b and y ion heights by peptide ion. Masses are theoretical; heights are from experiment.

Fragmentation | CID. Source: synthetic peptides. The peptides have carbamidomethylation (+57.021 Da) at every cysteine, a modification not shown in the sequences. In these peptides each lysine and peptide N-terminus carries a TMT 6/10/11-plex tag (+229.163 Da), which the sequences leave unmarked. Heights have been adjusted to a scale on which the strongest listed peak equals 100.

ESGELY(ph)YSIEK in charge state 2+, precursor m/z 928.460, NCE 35
[
359.213  53 = b1
376.276  99 = y1
446.245  32 = b2
503.266  30 = b3
505.318  70 = y2
556.267  2 = y6^2
612.809  1 = y7^2
618.402  36 = y3
632.309  100 = b4
677.331  2 = y8^2
705.434  68 = y4
745.393  63 = b5
868.498  88 = y5
988.423  58 = b6
1111.527  50 = y6
1151.486  42 = b7
1224.611  66 = y7
1238.518  11 = b8
1351.602  12 = b9
1353.654  2 = y8
1410.676  41 = y9
1480.645  97 = b10
1497.708  56 = y10
]

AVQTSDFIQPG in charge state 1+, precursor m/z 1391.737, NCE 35
[
528.334  3 = b3
629.382  3 = b4
716.414  3 = b5
831.441  29 = b6
978.509  29 = b7
1091.593  45 = b8
1219.652  100 = b9
1316.705  2 = b10
]

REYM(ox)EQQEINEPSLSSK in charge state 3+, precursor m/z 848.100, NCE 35
[
339.692  5 = b3^2
375.732  4 = y5^2
376.276  25 = y1
386.271  7 = b1
424.258  23 = y6^2
463.308  40 = y2
477.731  12 = b5^2
488.779  2 = y7^2
515.314  7 = b2
541.761  5 = b6^2
545.801  4 = y8^2
550.340  91 = y3
602.343  2 = y9^2
605.790  25 = b7^2
663.424  39 = y4
670.311  100 = b8^2
678.377  7 = b3
726.853  61 = b9^2
730.893  4 = y11^2
750.456  39 = y5
783.875  98 = b10^2
794.923  21 = y12^2
825.413  49 = b4
859.444  4 = y13^2
896.922  16 = b12^2
932.962  2 = y14^2
940.438  18 = b13^2
954.455  12 = b5
976.551  28 = y7
996.980  21 = b14^2
1014.493  7 = y15^2
1040.496  16 = b15^2
1079.015  2 = y16^2
1082.514  12 = b6
1084.012  7 = b16^2
1090.594  58 = y8
1203.678  23 = y9
1210.572  7 = b7
1332.721  5 = y10
1339.615  11 = b8
1452.699  9 = b9
1566.742  5 = b10
1588.838  4 = y12
1695.785  12 = b11
]

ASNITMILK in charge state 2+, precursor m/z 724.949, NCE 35
[
301.207  24 = b1
376.276  86 = y1
388.239  18 = b2
474.312  9 = y6^2
489.360  90 = y2
502.282  69 = b3
602.444  60 = y3
615.366  62 = b4
733.484  30 = y4
834.532  100 = y5
847.455  62 = b6
947.616  25 = y6
960.539  73 = b7
1061.659  16 = y7
1073.623  45 = b8
1148.691  37 = y8
]

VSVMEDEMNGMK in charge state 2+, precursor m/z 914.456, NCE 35
[
329.239  24 = b1
376.276  34 = y1
416.271  34 = b2
469.735  3 = y6^2
507.316  10 = y2
515.339  36 = b3
564.338  31 = y3
646.380  31 = b4
678.381  27 = y4
775.422  39 = b5
809.421  39 = y5
890.449  98 = b6
938.464  100 = y6
1019.492  40 = b7
1053.491  46 = y7
1150.532  20 = b8
1182.533  35 = y8
1264.575  22 = b9
1313.574  55 = y9
1321.597  15 = b10
1412.642  16 = y10
1452.637  24 = b11
1499.674  59 = y11
]

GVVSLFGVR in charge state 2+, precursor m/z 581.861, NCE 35
[
175.119  19 = y1
274.187  3 = y2
287.192  21 = b1
296.184  1 = y5^2
331.209  7 = y3
386.260  39 = b2
389.235  2 = y7^2
478.277  12 = y4
485.328  29 = b3
572.361  86 = b4
591.361  9 = y5
678.393  33 = y6
685.445  77 = b5
777.462  54 = y7
832.513  53 = b6
876.530  17 = y8
889.534  100 = b7
988.603  49 = b8
]

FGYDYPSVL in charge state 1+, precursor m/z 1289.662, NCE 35
[
377.239  1 = b1
434.260  2 = b2
597.323  6 = b3
712.350  100 = b4
875.414  44 = b5
972.466  4 = b6
1059.499  12 = b7
1158.567  31 = b8
]